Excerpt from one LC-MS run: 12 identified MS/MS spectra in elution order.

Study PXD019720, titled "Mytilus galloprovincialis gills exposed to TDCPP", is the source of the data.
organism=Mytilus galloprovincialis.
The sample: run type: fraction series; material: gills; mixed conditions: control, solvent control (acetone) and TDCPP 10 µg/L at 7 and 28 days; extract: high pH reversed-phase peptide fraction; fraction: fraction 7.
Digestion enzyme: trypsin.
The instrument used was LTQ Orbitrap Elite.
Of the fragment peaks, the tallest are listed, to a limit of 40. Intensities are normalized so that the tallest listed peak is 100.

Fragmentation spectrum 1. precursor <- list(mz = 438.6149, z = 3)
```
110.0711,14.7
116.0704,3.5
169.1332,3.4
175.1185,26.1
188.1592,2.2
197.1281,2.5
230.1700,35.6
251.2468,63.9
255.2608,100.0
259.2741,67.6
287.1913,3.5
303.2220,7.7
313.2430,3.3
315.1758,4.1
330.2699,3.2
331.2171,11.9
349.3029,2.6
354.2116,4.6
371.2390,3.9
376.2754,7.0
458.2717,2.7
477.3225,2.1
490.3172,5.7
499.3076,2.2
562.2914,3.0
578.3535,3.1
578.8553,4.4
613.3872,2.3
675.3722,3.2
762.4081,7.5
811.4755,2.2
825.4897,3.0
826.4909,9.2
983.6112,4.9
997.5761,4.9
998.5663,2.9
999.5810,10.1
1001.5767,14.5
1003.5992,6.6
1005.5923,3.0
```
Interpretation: [TMT6plex]-TPAK[TMT6plex]SPVR
Estimated probability: 90%
Competing matches: n/a
Assigned peaks: y1 (175.12) | y3 (371.24) | y4 (458.27) | y7 (983.61) | b1 (331.22) | b3 (499.31) | y3-NH3 (354.21) | a1 (303.22) | intact tag (230.17)

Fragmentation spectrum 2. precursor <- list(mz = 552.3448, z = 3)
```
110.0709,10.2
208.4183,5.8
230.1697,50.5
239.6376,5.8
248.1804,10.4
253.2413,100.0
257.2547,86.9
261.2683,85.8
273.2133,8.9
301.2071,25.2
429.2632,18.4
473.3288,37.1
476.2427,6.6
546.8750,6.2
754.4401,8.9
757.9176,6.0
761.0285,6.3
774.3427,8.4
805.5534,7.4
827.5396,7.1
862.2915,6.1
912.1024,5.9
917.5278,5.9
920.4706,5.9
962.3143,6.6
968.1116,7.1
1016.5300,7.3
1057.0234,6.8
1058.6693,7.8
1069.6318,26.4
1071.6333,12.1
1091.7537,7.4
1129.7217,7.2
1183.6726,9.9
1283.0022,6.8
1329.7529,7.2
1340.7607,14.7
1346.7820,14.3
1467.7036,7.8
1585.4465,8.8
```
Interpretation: [TMT6plex]-AQPAGGK[TMT6plex]NPK[TMT6plex]
Estimated probability: 99%
Competing matches: n/a
Assigned peaks: y2 (473.33) | y6 (1058.67) | y7 (1129.72) | b1 (301.21) | b2 (429.26) | a1 (273.21) | intact tag (230.17)

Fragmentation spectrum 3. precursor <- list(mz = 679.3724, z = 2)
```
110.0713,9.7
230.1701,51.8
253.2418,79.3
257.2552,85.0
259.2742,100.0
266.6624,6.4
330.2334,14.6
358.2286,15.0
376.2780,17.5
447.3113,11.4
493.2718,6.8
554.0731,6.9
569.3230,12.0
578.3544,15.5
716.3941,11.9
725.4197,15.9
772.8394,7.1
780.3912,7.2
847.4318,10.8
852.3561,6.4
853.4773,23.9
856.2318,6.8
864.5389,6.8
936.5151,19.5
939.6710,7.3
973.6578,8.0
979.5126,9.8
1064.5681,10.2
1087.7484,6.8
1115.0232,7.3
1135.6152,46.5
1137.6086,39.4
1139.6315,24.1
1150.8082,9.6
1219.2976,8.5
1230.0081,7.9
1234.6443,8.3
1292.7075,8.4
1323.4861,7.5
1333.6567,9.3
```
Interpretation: [TMT6plex]-QM[Oxidation]QFMAK[TMT6plex]
Estimated probability: 99%
Competing matches: n/a
Assigned peaks: y1 (376.28) | y2 (447.31) | y3 (578.35) | y4 (725.42) | y5 (853.48) | b1 (358.23) | b4 (780.39) | y6-CH4SO (936.52) | b3-CH4SO (569.32) | b4-CH4SO (716.39) | b5-CH4SO (847.43) | a1 (330.23) | intact tag (230.17)

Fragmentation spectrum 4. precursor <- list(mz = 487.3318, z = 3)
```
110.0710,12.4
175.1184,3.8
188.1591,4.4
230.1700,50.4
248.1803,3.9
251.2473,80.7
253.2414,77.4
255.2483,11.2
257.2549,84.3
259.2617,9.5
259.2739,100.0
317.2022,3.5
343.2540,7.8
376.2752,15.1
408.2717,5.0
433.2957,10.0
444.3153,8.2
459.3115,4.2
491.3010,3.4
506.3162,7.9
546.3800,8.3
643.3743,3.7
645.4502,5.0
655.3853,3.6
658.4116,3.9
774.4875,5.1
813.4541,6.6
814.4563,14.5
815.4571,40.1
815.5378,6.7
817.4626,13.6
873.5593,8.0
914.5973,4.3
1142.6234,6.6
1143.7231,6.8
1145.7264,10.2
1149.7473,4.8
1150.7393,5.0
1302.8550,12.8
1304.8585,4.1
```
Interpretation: [TMT6plex]-K[TMT6plex]VEVIGK[TMT6plex]
Estimated probability: 90%
Competing matches: n/a
Assigned peaks: y1 (376.28) | y2 (433.30) | y3 (546.38) | y4 (645.45) | y5 (774.49) | y6 (873.56) | b3 (815.54) | b3^2+ (408.27) | b4 (914.60) | intact tag (230.17)

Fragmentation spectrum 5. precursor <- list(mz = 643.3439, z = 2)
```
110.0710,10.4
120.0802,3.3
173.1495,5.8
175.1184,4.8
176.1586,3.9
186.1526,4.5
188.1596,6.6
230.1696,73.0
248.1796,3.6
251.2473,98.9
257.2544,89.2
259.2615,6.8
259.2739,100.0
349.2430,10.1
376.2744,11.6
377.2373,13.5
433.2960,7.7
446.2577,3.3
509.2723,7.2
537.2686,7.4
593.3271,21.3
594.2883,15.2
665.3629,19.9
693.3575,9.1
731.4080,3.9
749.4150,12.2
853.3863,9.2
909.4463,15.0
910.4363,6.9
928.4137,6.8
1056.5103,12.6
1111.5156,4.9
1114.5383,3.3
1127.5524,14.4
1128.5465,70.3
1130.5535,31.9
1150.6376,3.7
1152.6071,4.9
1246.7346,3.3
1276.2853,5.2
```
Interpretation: [TMT6plex]-FC[Carbamidomethyl]GVC[Carbamidomethyl]GK[TMT6plex]
Estimated probability: 99%
Competing matches: n/a
Assigned peaks: y1 (376.27) | y2 (433.30) | y3 (593.33) | y5 (749.42) | y6 (909.45) | b1 (377.24) | b2 (537.27) | b3 (594.29) | b4 (693.36) | b5 (853.39) | a1 (349.24) | a2 (509.27) | a4 (665.36) | Imm-F (120.08) | intact tag (230.17)

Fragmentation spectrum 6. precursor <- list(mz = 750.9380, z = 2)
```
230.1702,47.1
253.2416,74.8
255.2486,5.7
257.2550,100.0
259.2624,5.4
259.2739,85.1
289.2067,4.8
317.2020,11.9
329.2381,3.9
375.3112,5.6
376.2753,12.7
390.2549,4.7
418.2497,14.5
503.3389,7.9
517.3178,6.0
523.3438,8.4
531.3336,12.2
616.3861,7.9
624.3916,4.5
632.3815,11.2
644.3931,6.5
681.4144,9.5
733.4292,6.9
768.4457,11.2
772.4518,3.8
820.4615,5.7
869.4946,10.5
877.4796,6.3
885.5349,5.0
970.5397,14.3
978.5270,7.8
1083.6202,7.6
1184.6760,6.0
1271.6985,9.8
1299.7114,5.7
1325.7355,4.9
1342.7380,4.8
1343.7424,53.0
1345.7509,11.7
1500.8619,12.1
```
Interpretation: [TMT6plex]-STLTTSGTFK[TMT6plex]
Estimated probability: 99%
Competing matches: n/a
Assigned peaks: y1 (376.28) | y2 (523.34) | y3 (624.39) | y4 (681.41) | y5 (768.45) | y6 (869.49) | y7 (970.54) | y8 (1083.62) | y9 (1184.68) | b1 (317.20) | b2 (418.25) | b3 (531.33) | b4 (632.38) | b5 (733.43) | b6 (820.46) | b7 (877.48) | b8 (978.53) | a1 (289.21) | a2 (390.25) | a3 (503.34) | p (1500.86) | intact tag (230.17)

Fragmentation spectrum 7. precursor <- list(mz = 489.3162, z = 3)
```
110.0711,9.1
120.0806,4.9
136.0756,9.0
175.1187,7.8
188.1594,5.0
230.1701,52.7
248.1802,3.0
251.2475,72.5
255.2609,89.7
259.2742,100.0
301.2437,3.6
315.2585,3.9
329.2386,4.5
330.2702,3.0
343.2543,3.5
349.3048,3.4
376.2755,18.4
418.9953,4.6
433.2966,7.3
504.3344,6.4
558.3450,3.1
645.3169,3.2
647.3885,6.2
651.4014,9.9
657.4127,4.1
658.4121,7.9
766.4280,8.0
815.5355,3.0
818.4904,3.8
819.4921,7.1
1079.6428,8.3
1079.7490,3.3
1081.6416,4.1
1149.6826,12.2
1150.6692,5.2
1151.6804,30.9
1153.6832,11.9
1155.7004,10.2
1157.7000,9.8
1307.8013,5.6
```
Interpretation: [TMT6plex]-LK[TMT6plex]DFAGK[TMT6plex]
Estimated probability: 90%
Competing matches: n/a
Assigned peaks: y1 (376.28) | y2 (433.30) | y3 (504.33) | y4 (651.40) | y5 (766.43) | b1 (343.25) | b3 (815.54) | a1 (315.26) | Imm-F (120.08) | intact tag (230.17)

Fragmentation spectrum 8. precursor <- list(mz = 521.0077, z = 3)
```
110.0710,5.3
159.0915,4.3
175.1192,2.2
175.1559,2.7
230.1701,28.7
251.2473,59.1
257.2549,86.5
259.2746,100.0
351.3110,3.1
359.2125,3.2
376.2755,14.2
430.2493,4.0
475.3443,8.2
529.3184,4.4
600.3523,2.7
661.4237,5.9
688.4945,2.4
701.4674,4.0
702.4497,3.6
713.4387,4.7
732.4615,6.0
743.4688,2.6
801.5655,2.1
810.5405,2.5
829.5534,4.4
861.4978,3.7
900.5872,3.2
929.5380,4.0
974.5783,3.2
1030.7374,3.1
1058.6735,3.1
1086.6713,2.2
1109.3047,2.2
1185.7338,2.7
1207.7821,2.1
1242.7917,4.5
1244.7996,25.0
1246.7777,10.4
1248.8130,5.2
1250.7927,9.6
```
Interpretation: [TMT6plex]-K[TMT6plex]IEAWVK[TMT6plex]
Estimated probability: 90%
Competing matches: n/a
Assigned peaks: y1 (376.28) | y2 (475.34) | y3 (661.42) | y4 (732.46) | y5 (861.50) | y6 (974.58) | b3 (829.55) | b4 (900.59) | b5 (1086.67) | b6 (1185.73) | a3 (801.57) | a5 (1058.67) | Imm-W (159.09) | intact tag (230.17)
Likely co-fragmented peptide: [TMT6plex]-EAVALLK[TMT6plex]K[TMT6plex], charge 3, m/z 520.35; its peaks: b2 (430.25) | b3 (529.32) | b4 (600.35) | b5 (713.44) | y5 (1030.74)

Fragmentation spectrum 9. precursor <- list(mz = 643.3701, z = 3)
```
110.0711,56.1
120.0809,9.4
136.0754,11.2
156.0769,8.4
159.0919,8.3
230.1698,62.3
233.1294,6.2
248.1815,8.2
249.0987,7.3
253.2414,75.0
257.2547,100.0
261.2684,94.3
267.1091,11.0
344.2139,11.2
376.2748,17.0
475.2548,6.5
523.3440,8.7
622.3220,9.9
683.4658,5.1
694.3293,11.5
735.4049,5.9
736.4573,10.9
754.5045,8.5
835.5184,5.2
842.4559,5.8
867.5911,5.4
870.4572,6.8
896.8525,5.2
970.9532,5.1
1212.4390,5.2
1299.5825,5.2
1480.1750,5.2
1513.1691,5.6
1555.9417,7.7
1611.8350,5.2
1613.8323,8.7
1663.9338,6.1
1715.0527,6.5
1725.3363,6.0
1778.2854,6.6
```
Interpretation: [TMT6plex]-NMFLMVDK[TMT6plex]DK[TMT6plex]
Estimated probability: 90%
Competing matches: n/a
Assigned peaks: y1 (376.27) | b1 (344.21) | b2 (475.25) | b3 (622.32) | b4 (735.40) | Imm-F (120.08) | intact tag (230.17)

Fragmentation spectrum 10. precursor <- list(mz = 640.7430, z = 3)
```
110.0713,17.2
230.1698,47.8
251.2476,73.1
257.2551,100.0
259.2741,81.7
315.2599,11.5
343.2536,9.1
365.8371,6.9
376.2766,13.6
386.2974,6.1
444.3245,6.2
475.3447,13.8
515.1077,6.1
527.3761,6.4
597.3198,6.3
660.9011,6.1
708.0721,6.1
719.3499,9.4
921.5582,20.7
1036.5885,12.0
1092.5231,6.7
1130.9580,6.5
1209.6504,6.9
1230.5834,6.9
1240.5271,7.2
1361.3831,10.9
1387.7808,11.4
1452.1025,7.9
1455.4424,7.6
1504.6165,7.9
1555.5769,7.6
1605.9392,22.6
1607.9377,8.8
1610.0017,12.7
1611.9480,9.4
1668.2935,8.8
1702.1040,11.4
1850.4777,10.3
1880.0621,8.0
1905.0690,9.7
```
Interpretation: [TMT6plex]-LALK[TMT6plex]DFEAVVK[TMT6plex]
Estimated probability: 90%
Competing matches: n/a
Assigned peaks: y1 (376.28) | y2 (475.34) | y6 (921.56) | y7 (1036.59) | b1 (343.25) | b3 (527.38) | a1 (315.26) | a2 (386.30) | intact tag (230.17)

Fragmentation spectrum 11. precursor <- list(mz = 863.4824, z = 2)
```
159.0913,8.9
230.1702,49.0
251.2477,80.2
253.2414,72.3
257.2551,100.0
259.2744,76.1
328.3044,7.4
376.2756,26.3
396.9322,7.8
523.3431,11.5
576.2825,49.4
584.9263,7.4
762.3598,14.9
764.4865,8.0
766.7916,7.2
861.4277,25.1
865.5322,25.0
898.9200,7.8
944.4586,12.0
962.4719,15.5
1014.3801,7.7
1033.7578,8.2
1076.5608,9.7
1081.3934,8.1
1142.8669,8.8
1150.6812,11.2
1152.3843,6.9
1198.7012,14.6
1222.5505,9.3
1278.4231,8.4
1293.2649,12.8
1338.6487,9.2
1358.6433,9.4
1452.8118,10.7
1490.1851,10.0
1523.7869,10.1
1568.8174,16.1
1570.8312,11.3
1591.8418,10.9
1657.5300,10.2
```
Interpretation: [TMT6plex]-SGSDWVTIQFK[TMT6plex]
Estimated probability: 99%
Competing matches: n/a
Assigned peaks: y1 (376.28) | y2 (523.34) | y4 (764.49) | y5 (865.53) | y7 (1150.68) | b4 (576.28) | b5 (762.36) | b6 (861.43) | b7 (962.47) | b7-H2O (944.46) | Imm-W (159.09) | intact tag (230.17)

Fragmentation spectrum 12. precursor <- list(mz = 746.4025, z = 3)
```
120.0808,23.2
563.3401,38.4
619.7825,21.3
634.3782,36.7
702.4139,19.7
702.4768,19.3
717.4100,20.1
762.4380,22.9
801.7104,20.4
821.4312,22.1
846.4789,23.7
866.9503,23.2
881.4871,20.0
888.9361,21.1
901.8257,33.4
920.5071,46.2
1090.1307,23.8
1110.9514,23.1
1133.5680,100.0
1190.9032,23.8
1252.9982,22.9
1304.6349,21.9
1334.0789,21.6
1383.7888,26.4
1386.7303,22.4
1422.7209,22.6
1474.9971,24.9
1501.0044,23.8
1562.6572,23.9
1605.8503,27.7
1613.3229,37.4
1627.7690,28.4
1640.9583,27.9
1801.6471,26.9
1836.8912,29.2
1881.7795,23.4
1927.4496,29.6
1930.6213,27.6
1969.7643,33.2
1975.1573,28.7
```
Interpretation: [TMT6plex]-GYIATQGALPNTVVDFWR
Estimated probability: 90%
Competing matches: n/a
Assigned peaks: y6 (821.43) | y9 (1133.57) | b3 (563.34) | b4 (634.38) | b7 (920.51) | b5-H2O (717.41) | Imm-F (120.08)